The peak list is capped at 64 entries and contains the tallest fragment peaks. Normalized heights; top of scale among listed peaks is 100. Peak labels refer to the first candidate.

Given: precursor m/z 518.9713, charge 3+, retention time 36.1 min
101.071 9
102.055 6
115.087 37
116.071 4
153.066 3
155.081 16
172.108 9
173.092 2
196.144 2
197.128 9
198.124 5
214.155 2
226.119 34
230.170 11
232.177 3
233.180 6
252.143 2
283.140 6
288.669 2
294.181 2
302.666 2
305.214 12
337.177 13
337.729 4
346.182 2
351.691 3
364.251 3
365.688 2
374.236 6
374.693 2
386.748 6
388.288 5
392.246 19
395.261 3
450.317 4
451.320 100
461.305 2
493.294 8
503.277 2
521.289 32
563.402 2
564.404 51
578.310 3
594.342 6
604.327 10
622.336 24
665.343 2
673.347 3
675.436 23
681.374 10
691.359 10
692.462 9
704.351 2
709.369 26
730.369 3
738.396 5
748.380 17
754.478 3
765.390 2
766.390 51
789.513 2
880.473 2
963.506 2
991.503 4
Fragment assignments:
451.320 → y1 +K[+304.2071]
564.404 → y2 +I
692.462 → y3 +Q
789.513 → y4 +P
395.261 → y4^2
392.246 → b1 +[+304.2071]-S
521.289 → b2 +E
622.336 → b3 +T
709.369 → b4 +S
766.390 → b5 +G
991.503 → b7 +PQ
675.436 → y3-NH3
386.748 → y4-NH3^2
503.277 → b2-H2O
604.327 → b3-H2O
691.359 → b4-H2O
748.380 → b5-H2O
364.251 → a1
493.294 → a2
594.342 → a3
681.374 → a4
738.396 → a5
963.506 → a7
155.081 → int. GP
198.124 → int. PQ-CO
226.119 → int. PQ
283.140 → int. GPQ
101.071 → Imm-Q
102.055 → Imm-E
305.214 → tag ion
First choice: [+304.2071]-SETSGPQIK[+304.2071] (confidence 99%)
Modifications: a TMTpro tag on the N-terminus and a TMTpro tag on K9 | Elemental formula: C55[13C]14H117N13[15N]4O22 | Calculated monoisotopic mass: 1553.8910 Da | Error: +0.7 ppm | Matched intensity: 76% | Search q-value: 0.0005 | Source protein: Nuclear migration protein nudC (NUDC, Q9Y266) | Protein positions: 97-105 | Measured neutral mass: 1553.892 Da | Residues whose order the peaks leave open: none

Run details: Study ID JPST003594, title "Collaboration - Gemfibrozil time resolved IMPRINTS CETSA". Source organism: Homo sapiens. Protease used: trypsin. Acquired on Q Exactive with HCD.